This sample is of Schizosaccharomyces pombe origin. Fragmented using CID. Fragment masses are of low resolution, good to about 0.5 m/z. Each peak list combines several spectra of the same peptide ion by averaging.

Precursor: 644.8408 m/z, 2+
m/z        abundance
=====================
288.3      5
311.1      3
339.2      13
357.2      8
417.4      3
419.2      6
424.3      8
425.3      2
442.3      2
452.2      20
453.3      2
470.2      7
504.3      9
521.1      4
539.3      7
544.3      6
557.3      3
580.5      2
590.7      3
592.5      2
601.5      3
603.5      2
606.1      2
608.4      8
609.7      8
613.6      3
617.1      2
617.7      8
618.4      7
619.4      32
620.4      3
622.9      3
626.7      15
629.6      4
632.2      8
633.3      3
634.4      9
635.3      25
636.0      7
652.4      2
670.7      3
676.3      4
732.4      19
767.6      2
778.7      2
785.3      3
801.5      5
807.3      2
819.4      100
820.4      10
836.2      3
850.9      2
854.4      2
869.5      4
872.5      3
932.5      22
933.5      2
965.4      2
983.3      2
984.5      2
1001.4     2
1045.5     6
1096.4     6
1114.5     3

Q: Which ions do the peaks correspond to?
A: y2+ at 288.3 | b3-H2O+ at 339.2 | b3+ at 357.2 | a4+ at 442.3 | b4-H2O+ at 452.2 | b4+ at 470.2 | y4+ at 504.3 | b5-H2O+ at 539.3 | b5+ at 557.3 | y5+ at 619.4 | y5+ iso1 at 620.4 | b6-H2O+ at 652.4 | y6+ at 732.4 | y7-H2O+ at 801.5 | y7+ at 819.4 | y7+ iso1 at 820.4 | b8-H2O+ at 854.4 | b8+ at 872.5 | y8+ at 932.5 | y8+ iso1 at 933.5 | b9+ at 1001.4 | y9+ at 1045.5 | b10+ at 1114.5

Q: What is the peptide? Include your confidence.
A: ENLISLDSEIR
Reliability: confident
Runners-up: none close

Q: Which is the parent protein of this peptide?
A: Probable nucleoporin C890.06 (SPAC890.06, Q9URX8), residues 1302 to 1312.

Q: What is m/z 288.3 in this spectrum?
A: mz=288.3; ion=y2+; description=the last 2 residues (IR), charge 1+